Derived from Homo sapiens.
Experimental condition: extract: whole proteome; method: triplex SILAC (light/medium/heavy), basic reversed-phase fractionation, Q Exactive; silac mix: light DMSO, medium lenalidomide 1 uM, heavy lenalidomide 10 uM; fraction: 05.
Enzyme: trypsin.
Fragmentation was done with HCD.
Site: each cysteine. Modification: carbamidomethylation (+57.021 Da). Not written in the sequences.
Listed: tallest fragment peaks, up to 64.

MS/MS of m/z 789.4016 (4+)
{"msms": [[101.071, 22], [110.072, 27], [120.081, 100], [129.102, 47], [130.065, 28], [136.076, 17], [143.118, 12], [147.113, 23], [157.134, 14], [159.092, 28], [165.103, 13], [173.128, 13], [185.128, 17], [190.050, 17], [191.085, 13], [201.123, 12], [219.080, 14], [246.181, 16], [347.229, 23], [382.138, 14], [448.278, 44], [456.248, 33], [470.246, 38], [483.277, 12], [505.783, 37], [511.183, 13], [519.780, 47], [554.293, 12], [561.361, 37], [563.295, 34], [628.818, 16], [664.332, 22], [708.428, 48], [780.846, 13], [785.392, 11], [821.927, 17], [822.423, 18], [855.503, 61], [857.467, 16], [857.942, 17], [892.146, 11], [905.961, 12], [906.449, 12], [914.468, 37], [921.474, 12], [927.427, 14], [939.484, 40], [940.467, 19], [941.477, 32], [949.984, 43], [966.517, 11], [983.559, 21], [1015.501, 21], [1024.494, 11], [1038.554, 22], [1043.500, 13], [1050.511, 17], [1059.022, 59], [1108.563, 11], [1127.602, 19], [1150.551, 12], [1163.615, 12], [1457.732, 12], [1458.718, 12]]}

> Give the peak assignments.
y1 +K: 147.113
y2 +V: 246.181
y3 +T: 347.229
y4 +T: 448.278
y5 +I: 561.361
y6 +F: 708.428
y7 +F: 855.503
y8 +Q: 983.559
y10 +GS: 1127.602
y13 +DTN: 1457.732
y15++ +GK: 821.927
y17++ +NA: 914.468
y18++ +A: 949.984
y19++ +M: 1015.501
y20++ +S: 1059.022
y21++ +V: 1108.563
b8: 939.484
b8++: 470.246
b9 +V: 1038.554
b9++: 519.780
b10++ +S: 563.295
b11++ +M: 628.818
b12++ +A: 664.332
b15++ +NAG: 785.392
b22++: 1150.551
y1-H2O: 129.102
y8-H2O++: 483.277
y17-NH3++: 905.961
y18-NH3++: 941.477
y20-NH3++: 1050.511
b8-H2O: 921.474
b10-H2O++: 554.293
internal TV-CO: 173.128
internal SM-CO: 191.085
internal TV: 201.123
internal SM: 219.080
Q immonium: 101.071
H immonium: 110.072
F immonium: 120.081
Y immonium: 136.076
W immonium: 159.092
y15++ isotope: 822.423

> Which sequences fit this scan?
#1 LKHYGPGWVSMANAGKDTNGSQFFITTVK - confident, 99%

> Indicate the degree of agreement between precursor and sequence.
With a calculated m/z of 789.3999, the error comes to +2.1 ppm.